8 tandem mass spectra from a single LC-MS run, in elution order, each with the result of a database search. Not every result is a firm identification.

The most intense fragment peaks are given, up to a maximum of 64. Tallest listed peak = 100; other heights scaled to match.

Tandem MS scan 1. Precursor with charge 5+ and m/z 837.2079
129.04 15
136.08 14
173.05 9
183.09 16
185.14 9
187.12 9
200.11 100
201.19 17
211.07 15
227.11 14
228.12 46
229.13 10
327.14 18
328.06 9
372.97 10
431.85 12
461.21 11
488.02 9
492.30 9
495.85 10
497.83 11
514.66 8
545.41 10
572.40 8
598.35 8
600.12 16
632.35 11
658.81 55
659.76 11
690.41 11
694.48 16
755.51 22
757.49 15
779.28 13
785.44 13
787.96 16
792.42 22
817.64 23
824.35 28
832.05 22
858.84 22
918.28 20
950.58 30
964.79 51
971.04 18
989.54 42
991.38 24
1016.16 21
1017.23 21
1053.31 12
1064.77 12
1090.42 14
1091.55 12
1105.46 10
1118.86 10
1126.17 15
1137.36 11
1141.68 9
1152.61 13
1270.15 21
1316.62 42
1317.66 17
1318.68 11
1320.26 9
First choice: NLVGETNEETSM(ox)RNPDRPTHLSLVSAPEVEDDSLERK as its M+1 isotope (85%)
Fragment assignments:
129.04	y1-H2O
200.11	a2
211.07	b2-NH3
228.12	b2
327.14	b3
431.85	y7++
545.41	y4
632.35	y5
658.81	y11++
694.48	y12++
832.05	y22+++
991.38	y8
1090.42	y9
1091.55	y9 isotope
1316.62	y11
1317.66	y11 isotope

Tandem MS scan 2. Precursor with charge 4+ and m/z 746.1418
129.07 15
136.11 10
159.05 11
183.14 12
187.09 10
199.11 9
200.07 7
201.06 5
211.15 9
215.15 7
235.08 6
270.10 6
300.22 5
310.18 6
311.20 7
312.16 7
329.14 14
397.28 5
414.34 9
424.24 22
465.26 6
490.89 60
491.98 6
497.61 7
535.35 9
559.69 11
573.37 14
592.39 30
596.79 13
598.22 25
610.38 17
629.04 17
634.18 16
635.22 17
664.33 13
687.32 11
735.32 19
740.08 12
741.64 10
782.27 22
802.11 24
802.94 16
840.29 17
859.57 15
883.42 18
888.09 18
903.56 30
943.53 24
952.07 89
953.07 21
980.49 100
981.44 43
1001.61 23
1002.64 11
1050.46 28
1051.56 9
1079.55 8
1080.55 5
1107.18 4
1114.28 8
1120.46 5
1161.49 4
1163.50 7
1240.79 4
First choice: no reliable match

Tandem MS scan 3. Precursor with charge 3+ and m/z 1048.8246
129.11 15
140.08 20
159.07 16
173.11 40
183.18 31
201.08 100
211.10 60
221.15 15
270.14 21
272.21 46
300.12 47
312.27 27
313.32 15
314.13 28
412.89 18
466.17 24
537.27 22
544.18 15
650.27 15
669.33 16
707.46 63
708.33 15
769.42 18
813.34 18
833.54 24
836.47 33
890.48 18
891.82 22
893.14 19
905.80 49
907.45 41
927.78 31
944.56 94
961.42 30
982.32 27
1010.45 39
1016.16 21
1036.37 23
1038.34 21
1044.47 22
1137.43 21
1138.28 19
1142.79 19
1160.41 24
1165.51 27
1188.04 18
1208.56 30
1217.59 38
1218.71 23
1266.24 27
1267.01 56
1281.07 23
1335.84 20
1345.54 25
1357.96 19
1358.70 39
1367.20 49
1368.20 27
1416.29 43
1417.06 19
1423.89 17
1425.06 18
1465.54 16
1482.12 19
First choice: SLLPSDPM(ox)PSKNISLS(ph)SEEEAEGLAGHPR (30%) or SLLPSDPM(ox)PS(ph)KNISLSSEEEAEGLAGHPR (25%) or SLLPSDPM(ox)PSKNISLSS(ph)EEEAEGLAGHPR (20%) or SLLPSDPM(ox)PSKNIS(ph)LSSEEEAEGLAGHPR (20%)
The fragments leave the site open.
Fragment assignments (first sequence):
173.11	a2
183.18	b2-H2O
201.08	b2
272.21	y2
314.13	b3
466.17	y4
537.27	y5
650.27	y6
707.46	y7
708.33	y7 isotope
833.54	b16-H3PO4++
836.47	y8
890.48	y9-NH3
907.45	y9
944.56	y26+++
1016.16	prec-H3PO4+++
1036.37	y10
1165.51	y11
1217.59	y23-H3PO4++ or y22++
1267.01	y23++
1367.20	y26-H3PO4++ or y25++
1416.29	y26++
1423.89	y27-H3PO4++

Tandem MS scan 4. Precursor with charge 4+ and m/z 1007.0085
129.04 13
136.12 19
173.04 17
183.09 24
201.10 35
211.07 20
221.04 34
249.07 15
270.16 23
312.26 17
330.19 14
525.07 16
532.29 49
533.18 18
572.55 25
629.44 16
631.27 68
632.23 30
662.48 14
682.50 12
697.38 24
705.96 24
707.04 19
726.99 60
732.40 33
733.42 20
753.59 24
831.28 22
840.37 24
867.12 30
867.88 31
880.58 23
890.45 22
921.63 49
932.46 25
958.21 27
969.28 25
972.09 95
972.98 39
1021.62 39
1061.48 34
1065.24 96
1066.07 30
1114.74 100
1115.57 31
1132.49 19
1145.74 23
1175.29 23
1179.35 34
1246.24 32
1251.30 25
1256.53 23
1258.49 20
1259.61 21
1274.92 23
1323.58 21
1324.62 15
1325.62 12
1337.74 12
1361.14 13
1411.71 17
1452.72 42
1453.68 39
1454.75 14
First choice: TFPSVRQSSGLYSLSSVVSVTSSSQPVTCNVAHPATNTK as its M+1 isotope (85%)
Fragment assignments:
129.04	y1-H2O
136.12	imm. Y
221.04	a2
249.07	b2
532.29	b5
533.18	b5 isotope
631.27	y6
632.23	y6 isotope
662.48	b12++
705.96	b13++
726.99	y14++
921.63	y18++
972.09	y19++
1021.62	y20++
1065.24	y21++
1114.74	y22++
1179.35	b23++
1251.30	y25++
1256.53	y12
1259.61	y37+++ or b37+++
1323.58	b12
1324.62	b12 isotope
1337.74	y13-H2O
1452.72	y14
1453.68	y14 isotope

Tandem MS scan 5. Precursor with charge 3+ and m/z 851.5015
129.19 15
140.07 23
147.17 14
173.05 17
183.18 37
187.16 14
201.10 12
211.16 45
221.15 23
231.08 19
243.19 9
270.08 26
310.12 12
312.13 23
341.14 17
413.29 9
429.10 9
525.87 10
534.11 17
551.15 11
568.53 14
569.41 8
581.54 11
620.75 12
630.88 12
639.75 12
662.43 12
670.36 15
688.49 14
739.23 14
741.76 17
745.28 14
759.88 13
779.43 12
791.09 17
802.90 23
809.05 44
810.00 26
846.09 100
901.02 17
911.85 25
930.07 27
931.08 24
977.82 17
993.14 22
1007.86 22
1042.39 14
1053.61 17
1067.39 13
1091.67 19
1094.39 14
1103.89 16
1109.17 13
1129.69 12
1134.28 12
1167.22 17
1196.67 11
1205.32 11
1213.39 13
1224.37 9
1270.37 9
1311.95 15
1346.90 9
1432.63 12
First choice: unassigned

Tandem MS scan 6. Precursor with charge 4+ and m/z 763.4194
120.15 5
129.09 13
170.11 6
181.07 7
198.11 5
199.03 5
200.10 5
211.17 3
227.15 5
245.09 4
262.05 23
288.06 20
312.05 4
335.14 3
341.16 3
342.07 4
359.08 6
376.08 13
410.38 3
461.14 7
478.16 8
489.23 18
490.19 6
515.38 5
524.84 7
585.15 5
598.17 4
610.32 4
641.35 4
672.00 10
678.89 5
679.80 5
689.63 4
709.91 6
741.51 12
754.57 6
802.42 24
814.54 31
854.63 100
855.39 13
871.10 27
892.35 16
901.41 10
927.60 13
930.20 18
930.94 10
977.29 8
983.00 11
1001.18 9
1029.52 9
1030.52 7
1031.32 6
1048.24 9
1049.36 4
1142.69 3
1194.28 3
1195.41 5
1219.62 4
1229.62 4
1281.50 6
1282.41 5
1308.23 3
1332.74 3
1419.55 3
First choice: NM(ox)NLPEIPRNINIGDISIKVPNLPSFK as its M+1 isotope (98%)
Fragment assignments:
120.15	imm. F
129.09	y1-H2O
262.05	b2
359.08	b3-NH3
376.08	b3
478.16	y4
489.23	b4
490.19	b4 isotope
515.38	y9++
672.00	y12++
741.51	y20+++
802.42	y7
814.54	y15++
854.63	b15++ or y23+++
892.35	y24+++
901.41	y8
930.20	y25+++
1029.52	y9
1030.52	y9 isotope
1142.69	y10
1195.41	b10
1229.62	y11
1281.50	y23++

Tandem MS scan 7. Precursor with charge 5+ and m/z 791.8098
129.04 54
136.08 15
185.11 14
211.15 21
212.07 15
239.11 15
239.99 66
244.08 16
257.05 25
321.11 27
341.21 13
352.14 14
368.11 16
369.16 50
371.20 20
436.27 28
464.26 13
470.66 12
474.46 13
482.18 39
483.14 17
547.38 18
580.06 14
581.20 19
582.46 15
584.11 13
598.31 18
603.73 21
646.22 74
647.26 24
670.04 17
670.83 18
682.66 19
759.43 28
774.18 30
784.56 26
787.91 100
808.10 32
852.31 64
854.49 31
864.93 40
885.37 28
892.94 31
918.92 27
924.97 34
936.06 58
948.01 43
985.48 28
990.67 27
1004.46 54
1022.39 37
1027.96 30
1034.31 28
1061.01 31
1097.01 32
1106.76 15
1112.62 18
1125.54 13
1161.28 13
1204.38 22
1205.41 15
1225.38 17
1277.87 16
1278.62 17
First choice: QQELVQKEESTVFSQAIHYANRMSYLLLPLDSSK as its M+2 isotope (98%)
Fragment assignments:
129.04	y1-H2O or b2++
136.08	imm. Y
239.11	b2-H2O
257.05	b2
321.11	y3
368.11	b3-H2O
369.16	b3-NH3
436.27	y4
482.18	b4-NH3
483.14	b4-NH3 isotope
598.31	b5
646.22	y6
647.26	y6 isotope
759.43	y7
774.18	b13++ or y20+++
787.91	prec-H2O^5
852.31	y22+++
854.49	b7
885.37	y23+++
918.92	y24+++
936.06	b24+++ or y16++
948.01	y25+++
985.48	y9
1004.46	y17++
1027.96	b26+++ or y27-H2O+++
1061.01	y18++
1097.01	y19++
1112.62	b9
1204.38	y21++
1277.87	y22++

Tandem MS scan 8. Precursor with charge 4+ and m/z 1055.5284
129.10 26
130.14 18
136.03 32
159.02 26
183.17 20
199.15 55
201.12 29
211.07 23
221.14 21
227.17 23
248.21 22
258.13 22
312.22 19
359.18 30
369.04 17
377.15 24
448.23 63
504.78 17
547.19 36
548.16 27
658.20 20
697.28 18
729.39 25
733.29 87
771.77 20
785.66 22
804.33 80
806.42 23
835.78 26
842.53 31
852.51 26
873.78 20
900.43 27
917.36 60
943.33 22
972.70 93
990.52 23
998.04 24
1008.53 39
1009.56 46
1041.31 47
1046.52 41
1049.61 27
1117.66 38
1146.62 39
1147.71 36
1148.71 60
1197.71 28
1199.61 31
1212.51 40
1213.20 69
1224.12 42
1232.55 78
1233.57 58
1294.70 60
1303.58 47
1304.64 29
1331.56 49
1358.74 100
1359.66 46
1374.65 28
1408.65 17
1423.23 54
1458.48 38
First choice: LISDTVGQRVDEIDAAIQRSQQYEQAADAELAWVAETK as its M+1 isotope (45%) or LISDTVGQRVDEIDAAIQRSQQ(deam)YEQAADAELAWVAETK (15%) or LISDTVGQRVDEIDAAIQ(deam)RSQQYEQAADAELAWVAETK (10%) or LISDTVGQRVDEIDAAIQRSQ(deam)QYEQAADAELAWVAETK (5%)
Fragment assignments (first sequence):
129.10	y1-H2O
136.03	imm. Y
159.02	imm. W
199.15	a2
227.17	b2
248.21	y2
359.18	y3-H2O
377.15	y3
448.23	y4
547.19	y5
733.29	y6
804.33	y7
842.53	b16++
900.43	y8-NH3
917.36	y8
972.70	b26+++
1041.31	b19++
1046.52	y9
1117.66	y10
1148.71	b21++
1212.51	b22++
1232.55	y11
1233.57	y11 isotope
1303.58	y12
1304.64	y12 isotope
1331.56	y36+++
1358.74	b24++
1374.65	y13
1408.65	b13-H2O
1458.48	b26++

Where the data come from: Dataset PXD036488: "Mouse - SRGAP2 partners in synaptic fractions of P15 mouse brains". The sample analysed here came from Mus musculus. The study identifies proteins that form complexes with SRGAP2 in developing synapses. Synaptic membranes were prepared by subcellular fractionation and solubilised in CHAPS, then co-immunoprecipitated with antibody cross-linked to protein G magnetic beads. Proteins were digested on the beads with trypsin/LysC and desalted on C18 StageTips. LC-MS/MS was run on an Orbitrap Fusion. Proteolysis was carried out with trypsin. How were the spectra acquired? On Orbitrap Fusion, using HCD. The fragment scans are low resolution (about ±0.5 m/z).